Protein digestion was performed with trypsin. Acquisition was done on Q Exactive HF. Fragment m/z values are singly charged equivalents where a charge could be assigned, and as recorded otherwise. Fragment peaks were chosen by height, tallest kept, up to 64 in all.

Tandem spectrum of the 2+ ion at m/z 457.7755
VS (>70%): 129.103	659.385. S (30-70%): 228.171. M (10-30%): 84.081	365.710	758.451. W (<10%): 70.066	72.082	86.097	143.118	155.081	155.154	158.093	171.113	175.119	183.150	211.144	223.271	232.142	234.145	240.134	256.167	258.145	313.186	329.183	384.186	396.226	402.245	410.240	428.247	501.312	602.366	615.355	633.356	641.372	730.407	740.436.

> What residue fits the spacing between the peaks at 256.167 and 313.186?
A residue mass of 57.021, that of glycine (G), matches the observed gap of 57.019.

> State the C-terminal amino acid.
That is arginine (R).

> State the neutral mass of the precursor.
Taking the proton mass 1.00728 off the m/z and then multiplying by 2 gives 913.536 Da.

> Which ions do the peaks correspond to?
175.119 -> y1 +R; 232.142 -> y2 +G; 402.245 -> y4 +AV; 501.312 -> y5 +V; 602.366 -> y6 +T; 659.385 -> y7 +G; 758.451 -> y8 +V; 256.167 -> b2 +(cam)-VV; 313.186 -> b3 +G; 740.436 -> b8; 158.093 -> y1-NH3; 641.372 -> y7-H2O; 396.226 -> b4-H2O; 129.103 -> a1; 228.171 -> a2; 143.118 -> internal-VA-CO; 171.113 -> internal-VA; 240.134 -> internal-VGT-H2O; 258.145 -> internal-VGT; 329.183 -> internal-GTVA; 72.082 -> imm. V

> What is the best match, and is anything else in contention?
{"(cam)-VVGTVAVGR": "fairly confident, 85%"}

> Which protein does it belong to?
Formate dehydrogenase (BJF96_g1329, A0AA44WQ41), residues 167 to 175 (other genes whose proteins hold it: 1).

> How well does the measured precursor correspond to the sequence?
From the calculated m/z, 457.7745, an error of +2.1 ppm follows.

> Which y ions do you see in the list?
y1, y2, y4, y5, y6, y7 and y8.